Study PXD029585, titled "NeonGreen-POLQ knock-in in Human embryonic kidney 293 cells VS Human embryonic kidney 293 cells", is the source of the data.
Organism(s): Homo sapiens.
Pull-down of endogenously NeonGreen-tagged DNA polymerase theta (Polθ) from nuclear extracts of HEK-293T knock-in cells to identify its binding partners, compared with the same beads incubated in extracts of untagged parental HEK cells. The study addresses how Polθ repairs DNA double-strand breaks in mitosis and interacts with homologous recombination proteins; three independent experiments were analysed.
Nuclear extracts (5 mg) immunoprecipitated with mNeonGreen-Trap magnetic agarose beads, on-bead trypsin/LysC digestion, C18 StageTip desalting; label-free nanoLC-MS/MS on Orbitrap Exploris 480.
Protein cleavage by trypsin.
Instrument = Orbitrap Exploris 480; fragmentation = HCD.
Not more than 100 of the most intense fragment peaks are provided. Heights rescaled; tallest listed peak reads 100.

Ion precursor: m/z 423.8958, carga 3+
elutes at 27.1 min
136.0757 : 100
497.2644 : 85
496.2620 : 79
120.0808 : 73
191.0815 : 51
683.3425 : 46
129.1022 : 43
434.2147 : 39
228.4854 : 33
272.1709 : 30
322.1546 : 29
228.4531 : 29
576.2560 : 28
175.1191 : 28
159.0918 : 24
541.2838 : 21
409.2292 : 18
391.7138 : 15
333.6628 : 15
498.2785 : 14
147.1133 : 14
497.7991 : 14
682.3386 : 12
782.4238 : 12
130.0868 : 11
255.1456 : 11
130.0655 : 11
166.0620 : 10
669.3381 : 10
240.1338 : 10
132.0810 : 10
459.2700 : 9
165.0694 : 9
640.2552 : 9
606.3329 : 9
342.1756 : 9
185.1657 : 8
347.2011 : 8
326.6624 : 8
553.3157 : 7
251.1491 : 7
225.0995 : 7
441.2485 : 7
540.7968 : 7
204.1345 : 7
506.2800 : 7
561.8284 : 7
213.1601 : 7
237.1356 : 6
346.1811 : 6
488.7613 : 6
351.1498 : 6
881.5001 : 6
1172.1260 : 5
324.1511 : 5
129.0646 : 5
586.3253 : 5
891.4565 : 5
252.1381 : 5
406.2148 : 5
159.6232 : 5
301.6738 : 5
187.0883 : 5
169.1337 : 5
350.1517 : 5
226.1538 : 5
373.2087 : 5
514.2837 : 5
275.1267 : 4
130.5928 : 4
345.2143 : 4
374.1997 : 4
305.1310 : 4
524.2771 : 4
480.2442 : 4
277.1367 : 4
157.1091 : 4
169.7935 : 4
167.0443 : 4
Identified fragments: [(175.1191, "y1 +R"), (347.2011, "y3 +AT"), (541.2838, "y5 +GH"), (669.3381, "y6 +Q"), (782.4238, "y7 +L"), (391.7138, "y7(2+)"), (881.5001, "y8 +V"), (441.2485, "y8(2+)"), (497.7991, "y9(2+) +I"), (561.8284, "y10(2+) +Q"), (157.1091, "y1-H2O"), (326.6624, "y6-NH3(2+)"), (553.3157, "y10-NH3(2+)"), (488.7613, "b9-H2O(2+)")]
Top candidate: M[Oxidation]QIVLQGHATR (prob. 90%)
Mods: oxidation on M1
Elemental formula: C53H92N18O16S
Error: -0.3 ppm
Bonds covered: 8 of 10
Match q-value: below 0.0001
Protein match: Zinc finger protein 143 (ZNF143, P52747)
Residues: 214-224
Taxon: Homo sapiens
Residues the ladder does not order: G7-H8, A9-T10